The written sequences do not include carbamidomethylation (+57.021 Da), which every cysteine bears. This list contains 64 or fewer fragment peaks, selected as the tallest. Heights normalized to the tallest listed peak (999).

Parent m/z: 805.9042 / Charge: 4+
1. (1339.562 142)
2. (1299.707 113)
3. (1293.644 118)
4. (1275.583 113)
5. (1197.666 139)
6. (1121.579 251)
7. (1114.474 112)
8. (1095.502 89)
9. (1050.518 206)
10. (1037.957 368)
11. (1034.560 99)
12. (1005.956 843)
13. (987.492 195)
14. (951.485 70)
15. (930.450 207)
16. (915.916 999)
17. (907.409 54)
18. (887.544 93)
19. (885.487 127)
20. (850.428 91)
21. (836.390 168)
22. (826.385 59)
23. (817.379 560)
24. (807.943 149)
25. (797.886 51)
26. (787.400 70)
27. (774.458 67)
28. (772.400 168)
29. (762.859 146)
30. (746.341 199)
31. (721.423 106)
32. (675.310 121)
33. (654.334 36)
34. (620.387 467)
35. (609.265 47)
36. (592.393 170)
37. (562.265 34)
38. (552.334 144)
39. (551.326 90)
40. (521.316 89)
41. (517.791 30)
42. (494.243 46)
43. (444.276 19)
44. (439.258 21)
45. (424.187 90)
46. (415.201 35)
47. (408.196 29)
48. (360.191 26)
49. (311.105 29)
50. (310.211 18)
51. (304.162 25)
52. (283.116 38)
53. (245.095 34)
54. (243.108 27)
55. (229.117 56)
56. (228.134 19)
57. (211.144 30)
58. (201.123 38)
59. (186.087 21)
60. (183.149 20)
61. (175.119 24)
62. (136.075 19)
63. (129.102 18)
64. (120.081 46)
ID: RVPPAVPGIM[Oxidation]FLSGGQSEMEATLNLNSM[Oxidation]NK (strong, 85%); RVPPAVPGIMFLSGGQSEM[Oxidation]EATLNLNSM[Oxidation]NK (very weak, 5%)
Explained intensity: 18%
Backbone bonds with an ion: 9 of 29
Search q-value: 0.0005
Protein match: Fructose-bisphosphate aldolase (PPAR00522_LOCUS4779, A0A7S0USX9)
Residues: 119-148
Observed mass: 3219.588 Da
Order not shown by the fragments: R1-A5, P7-G8, F11-A21, T22-L23, N24-L25, N26-S27, M28-K30
Fragment annotation (first sequence): 408.196 [y3]; 609.265 [y5]; 836.390 [y7]; 1050.518 [y9]; 521.316 [b5]; 620.387 [b6]; 774.458 [b8]; 887.544 [b9]; 444.276 [b9 2+]; 517.791 [b10 2+]; 129.102 [y1-H2O]; 120.081 [b2-NH3 2+]; 592.393 [a6]

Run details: Sample species: Polytomella sp. SAG 198.80. Sample details: strain: SAG 198.80; material: cells; medium: HBP medium with butyrate (1 gC/L); time: exponential growth phase. Protease for the digest: trypsin. Measured on Q Exactive HF.